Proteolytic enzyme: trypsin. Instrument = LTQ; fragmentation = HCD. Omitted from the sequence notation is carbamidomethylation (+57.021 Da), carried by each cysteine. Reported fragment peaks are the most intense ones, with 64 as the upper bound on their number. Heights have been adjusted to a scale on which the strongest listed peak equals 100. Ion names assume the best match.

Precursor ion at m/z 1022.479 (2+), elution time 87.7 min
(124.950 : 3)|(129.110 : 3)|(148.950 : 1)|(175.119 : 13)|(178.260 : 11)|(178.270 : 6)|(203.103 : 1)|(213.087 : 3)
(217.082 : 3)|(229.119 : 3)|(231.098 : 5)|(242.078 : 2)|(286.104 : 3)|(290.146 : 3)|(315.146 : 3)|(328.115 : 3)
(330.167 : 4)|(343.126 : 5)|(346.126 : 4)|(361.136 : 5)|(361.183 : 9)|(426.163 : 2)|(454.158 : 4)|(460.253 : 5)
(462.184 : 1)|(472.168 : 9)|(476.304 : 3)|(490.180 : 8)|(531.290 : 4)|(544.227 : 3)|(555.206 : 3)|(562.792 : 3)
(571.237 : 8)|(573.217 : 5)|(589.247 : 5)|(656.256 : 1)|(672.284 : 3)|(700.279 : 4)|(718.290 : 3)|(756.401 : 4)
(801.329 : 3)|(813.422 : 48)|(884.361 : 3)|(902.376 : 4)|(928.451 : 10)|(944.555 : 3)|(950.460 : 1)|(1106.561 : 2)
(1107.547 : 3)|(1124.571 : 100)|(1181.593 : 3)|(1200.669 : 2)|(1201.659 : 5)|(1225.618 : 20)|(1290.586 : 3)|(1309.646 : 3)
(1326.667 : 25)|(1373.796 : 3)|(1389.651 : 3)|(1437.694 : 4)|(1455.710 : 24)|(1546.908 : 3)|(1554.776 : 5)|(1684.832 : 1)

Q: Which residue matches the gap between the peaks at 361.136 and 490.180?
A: The separation is 129.044, consistent with glutamate (E) at residue mass 129.043.

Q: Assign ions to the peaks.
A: 175.119: y1 +R, 290.146: y2 +D, 361.183: y3 +A, 460.253: y4 +V, 531.290: y5 +A, 756.401: y7 +PQ, 813.422: y8 +G, 928.451: y9 +N(+0.98), 1124.571: y11 +PV, 562.792: y11++, 1225.618: y12 +T, 1326.667: y13 +T, 1455.710: y14 +E, 1554.776: y15 +V, 950.460: y18++ +DTE, 361.136: b4, 490.180: b5 +E, 589.247: b6 +V, 718.290: b7 +E, 1106.561: y11-H2O, 1107.547: y11-NH3, 1309.646: y13-NH3, 1437.694: y14-H2O, 242.078: b3-H2O, 343.126: b4-H2O, 472.168: b5-H2O, 571.237: b6-H2O, 700.279: b7-H2O, 801.329: b8-H2O, 902.376: b9-H2O, 462.184: a5, 203.103: int(TT), 213.087: int(TE-H2O), 217.082: int(DT), 229.119: int(EV), 231.098: int(TE), 328.115: int(DTE-H2O), 330.167: int(TEV), 346.126: int(DTE)

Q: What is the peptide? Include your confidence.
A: GSDTEVETTPVN(+0.98)GPQAVADR
P(correct): 99%
Next best: -

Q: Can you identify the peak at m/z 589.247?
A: That's b6 at m/z 589.247, in other words the first 6 residues (GSDTEV), charge 1+.

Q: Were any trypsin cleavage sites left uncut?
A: Missed sites: 0.

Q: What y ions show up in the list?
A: y1, y2, y3, y4, y5, y7, y8, y9, y11, y12, y13, y14, y15 and y18.